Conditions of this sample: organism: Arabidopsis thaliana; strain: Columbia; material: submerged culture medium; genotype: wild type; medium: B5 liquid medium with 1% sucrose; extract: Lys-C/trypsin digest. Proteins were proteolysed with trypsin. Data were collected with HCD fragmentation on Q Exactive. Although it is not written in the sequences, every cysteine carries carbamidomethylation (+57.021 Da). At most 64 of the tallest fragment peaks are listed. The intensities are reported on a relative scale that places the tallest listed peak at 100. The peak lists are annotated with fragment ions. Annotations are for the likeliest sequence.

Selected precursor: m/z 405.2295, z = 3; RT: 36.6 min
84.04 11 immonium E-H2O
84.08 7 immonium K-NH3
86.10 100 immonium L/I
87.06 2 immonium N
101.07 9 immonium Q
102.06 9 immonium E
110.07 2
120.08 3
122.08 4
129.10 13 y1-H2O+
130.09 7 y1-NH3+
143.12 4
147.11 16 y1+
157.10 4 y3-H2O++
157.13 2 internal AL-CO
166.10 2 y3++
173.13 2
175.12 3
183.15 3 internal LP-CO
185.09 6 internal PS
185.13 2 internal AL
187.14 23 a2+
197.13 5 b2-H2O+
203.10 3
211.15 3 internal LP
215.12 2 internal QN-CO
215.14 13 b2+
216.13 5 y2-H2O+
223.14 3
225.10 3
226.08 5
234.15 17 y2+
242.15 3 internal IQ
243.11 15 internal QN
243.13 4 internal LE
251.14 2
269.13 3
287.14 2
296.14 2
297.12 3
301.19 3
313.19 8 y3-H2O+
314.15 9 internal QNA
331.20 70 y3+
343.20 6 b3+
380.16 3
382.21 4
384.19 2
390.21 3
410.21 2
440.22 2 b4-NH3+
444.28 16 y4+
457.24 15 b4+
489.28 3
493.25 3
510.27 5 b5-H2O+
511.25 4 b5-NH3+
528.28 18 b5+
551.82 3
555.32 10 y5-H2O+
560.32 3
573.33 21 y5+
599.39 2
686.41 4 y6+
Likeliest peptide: TIQNALELPSK [99%]
Mods: none
Molecular formula: C53H92N14O18
Monoisotopic mass: 1212.6714 Da
Precursor error: -3.9 ppm
Share of listed intensity explained: 86%
Backbone bonds with an ion: 9 of 10
Stretches of unproven order: T1-I2